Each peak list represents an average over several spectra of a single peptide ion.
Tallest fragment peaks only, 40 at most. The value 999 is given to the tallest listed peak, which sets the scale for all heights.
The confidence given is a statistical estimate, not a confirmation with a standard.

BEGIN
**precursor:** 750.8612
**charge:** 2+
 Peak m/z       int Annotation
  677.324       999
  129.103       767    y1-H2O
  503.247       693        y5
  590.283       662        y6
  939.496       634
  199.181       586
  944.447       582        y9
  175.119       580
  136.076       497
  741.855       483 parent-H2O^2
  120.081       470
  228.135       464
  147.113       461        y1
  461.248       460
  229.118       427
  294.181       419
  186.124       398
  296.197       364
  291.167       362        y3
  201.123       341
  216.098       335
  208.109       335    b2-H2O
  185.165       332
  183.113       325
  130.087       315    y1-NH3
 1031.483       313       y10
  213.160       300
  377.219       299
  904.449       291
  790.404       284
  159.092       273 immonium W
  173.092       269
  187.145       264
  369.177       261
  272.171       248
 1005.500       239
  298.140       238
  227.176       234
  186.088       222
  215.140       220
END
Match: QPLMSPAWSPDGSK (confidence 0.90)
Modified residues: none
Theoretical neutral mass: 1499.7079 Da
Explained intensity: 32%
Species: Escherichia coli

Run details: Derived from Escherichia coli. Spectra were acquired by HCD fragmentation.